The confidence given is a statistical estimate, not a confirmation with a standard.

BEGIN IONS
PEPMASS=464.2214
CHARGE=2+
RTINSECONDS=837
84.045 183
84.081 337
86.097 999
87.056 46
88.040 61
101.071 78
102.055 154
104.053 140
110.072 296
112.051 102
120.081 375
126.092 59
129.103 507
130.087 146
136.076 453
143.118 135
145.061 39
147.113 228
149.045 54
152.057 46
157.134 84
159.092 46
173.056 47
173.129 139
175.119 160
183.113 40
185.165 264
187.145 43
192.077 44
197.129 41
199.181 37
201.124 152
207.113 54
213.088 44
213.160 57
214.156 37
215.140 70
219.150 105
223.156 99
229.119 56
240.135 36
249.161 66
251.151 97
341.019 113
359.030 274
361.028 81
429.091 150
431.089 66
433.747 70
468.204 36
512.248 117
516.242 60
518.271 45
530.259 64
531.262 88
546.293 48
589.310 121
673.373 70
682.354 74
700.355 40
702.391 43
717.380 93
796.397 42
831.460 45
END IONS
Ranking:
  MNGISYSR, 95%
Monoisotopic mass: 926.4280 Da
Precursor mass error: +0.3 ppm
Bond coverage: 4 of 7
Measured neutral mass: 926.428 Da
Residues whose order the peaks leave open: G3-I4, S5-S7
Fragment matches:
m/z 86.10: L/I immonium
m/z 87.06: N immonium
m/z 104.05: M immonium
m/z 136.08: Y immonium
m/z 175.12: y1
m/z 512.25: y4
m/z 682.35: y6
m/z 796.40: y7

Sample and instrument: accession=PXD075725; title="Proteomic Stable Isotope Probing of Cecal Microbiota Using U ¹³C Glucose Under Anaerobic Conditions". The sample: organism: mouse cecal microbiota; treatment: 100% U-13C glucose labelling; medium: deoxygenated M9 medium with 0.3 g/L sodium thioglycolate; setting: anaerobic incubation. The peptides result from digestion with trypsin. Acquisition: HCD on Orbitrap Fusion Lumos.